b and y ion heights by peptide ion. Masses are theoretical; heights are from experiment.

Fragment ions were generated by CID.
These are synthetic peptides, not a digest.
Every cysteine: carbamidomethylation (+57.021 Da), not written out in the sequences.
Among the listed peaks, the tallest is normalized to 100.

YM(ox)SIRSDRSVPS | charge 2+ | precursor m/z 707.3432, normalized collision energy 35
203.1026 10 y2
302.1711 2 y3
311.1060 2 b2
452.2358 3 y8++
508.7778 5 y9++
511.2221 6 b4
513.2453 19 b8++
545.3042 100 y5
552.2938 22 y10++
556.7613 45 b9++
606.2955 71 b10++
625.8115 2 y11++
654.8219 26 b11++
660.3311 20 y6
667.3232 23 b5
747.3632 13 y7
869.3822 60 b7
1025.4833 2 b8
1103.5803 2 y10
1211.5837 2 b10

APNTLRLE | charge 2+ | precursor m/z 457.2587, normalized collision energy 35
148.0604 2 y1
169.0972 5 b2
261.1445 5 y2
283.1401 2 b3
327.1901 2 b6++
373.2138 4 y6++
384.1878 10 b4
417.2456 13 y3
421.7402 100 y7++
497.2718 3 b5
530.3297 22 y4
631.3774 16 y5
653.3729 6 b6
745.4203 27 y6
766.4570 5 b7
842.4730 1 y7

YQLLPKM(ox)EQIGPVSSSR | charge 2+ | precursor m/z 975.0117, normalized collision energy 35
292.1292 13 b2
405.2133 33 b3
436.2150 7 y4
518.2973 7 b4
632.3362 7 y6
667.8403 3 y12++
689.3577 43 y7
716.3666 63 y13++
743.4450 10 b6
772.9087 10 y14++
800.9238 3 b14++
802.4418 10 y8
829.4507 33 y15++
890.4804 7 b7
930.5003 23 y9
1019.5230 7 b8
1059.5430 13 y10
1206.5784 17 y11
1260.6656 7 b10
1414.7399 3 b12
1431.7261 100 y13
1513.8083 3 b13
1544.8101 7 y14

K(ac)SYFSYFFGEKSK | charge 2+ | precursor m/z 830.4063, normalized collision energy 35
234.1448 3 y2
258.1448 9 b2
362.2398 14 y3
421.2082 33 b3
421.7240 5 y7++
483.2238 2 b7++
491.2824 3 y4
503.2556 3 y8++
546.7717 5 y9++
548.3038 29 y5
556.7580 2 b8++
568.2766 11 b4
585.2687 3 b9++
620.3058 4 y10++
649.7900 4 b10++
655.3086 2 b5
695.3723 35 y6
701.8375 29 y11++
713.8375 4 b11++
745.3535 26 y12++
757.3535 11 b12++
818.3719 5 b6
842.4407 35 y7
965.4404 7 b7
1005.5040 36 y8
1092.5360 100 y9
1112.5088 7 b8
1169.5303 1 b9
1239.6045 64 y10
1298.5729 12 b10
1402.6677 46 y11
1426.6677 6 b11
1489.6998 12 y12
1513.6998 8 b12

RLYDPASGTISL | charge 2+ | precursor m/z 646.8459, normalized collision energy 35
219.1339 33 y2
332.2180 8 y3
358.6899 4 b6++
433.2657 12 y4
481.2405 24 b9++
490.2871 8 y5
537.7825 41 b10++
548.2827 29 b4
577.3192 20 y6
581.2986 100 b11++
716.3726 27 b6
745.4091 22 y8
803.4046 14 b7
860.4360 12 y9
961.4738 29 b9
1074.5579 75 b10

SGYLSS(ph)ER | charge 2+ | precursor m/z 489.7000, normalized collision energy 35
145.0608 1 b2
175.1190 5 y1
304.1616 12 y2
308.1241 88 b3
336.1416 1 y5++
417.6733 67 y6++
421.2082 58 b4
446.1840 12 y7++
471.1599 38 y3
508.2402 9 b5
558.1920 100 y4
671.2760 86 y5
675.2385 1 b6
804.2811 2 b7
834.3394 9 y6
891.3608 2 y7

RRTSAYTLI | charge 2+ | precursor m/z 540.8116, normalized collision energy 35
245.1860 9 y2
313.2095 6 b2
368.1985 12 b6++
418.7223 53 b7++
462.7611 9 y8++
475.2643 100 b8++
501.2892 3 b4
509.2970 3 y4

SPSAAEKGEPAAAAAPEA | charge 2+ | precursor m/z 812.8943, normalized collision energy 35
316.1503 42 y3
387.1874 10 y4
458.2245 3 y5
529.2617 4 y6
543.2409 2 b6
584.2856 3 b13++
600.2988 2 y7
619.8042 10 b14++
641.8173 2 y14++
655.3228 23 b15++
671.3359 4 y8
703.8492 2 b16++
728.3574 2 b8
768.3887 35 y9
769.3783 9 y17++
857.4000 23 b9
897.4312 2 y10
954.4527 3 y11
1025.4899 4 b11
1082.5476 1 y12
1096.5270 14 b12
1167.5641 12 b13
1211.5902 2 y13
1238.6012 23 b14
1282.6273 1 y14
1309.6383 100 b15

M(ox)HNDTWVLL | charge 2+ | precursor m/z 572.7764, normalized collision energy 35
245.1860 20 y2
344.2544 3 y3
450.6871 18 b7++
499.2587 25 y8++
507.2291 100 b8++
514.1714 1 b4
530.3337 3 y4
615.2191 2 b5
801.2985 7 b6
900.3669 45 b7
1013.4509 5 b8

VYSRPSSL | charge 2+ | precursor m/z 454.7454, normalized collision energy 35
132.1019 9 y1
219.1339 66 y2
302.1661 8 b5++
306.1660 60 y3
323.6796 6 y6++
345.6821 9 b6++
350.1711 2 b3
389.1981 55 b7++
405.2112 17 y7++
603.3250 100 b5
690.3569 68 b6
777.3890 47 b7

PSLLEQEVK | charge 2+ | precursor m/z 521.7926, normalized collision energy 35
185.0921 23 b2
246.1812 31 y2
252.1448 3 y4++
298.1761 35 b3
316.6661 1 y5++
373.2082 1 y6++
375.2238 6 y3
411.2602 23 b4
429.7502 5 y7++
473.2662 10 y8++
503.2824 77 y4
540.3028 15 b5
632.3250 92 y5
668.3614 16 b6
745.4091 100 y6
797.4039 39 b7
858.4931 93 y7
896.4724 19 b8
945.5251 63 y8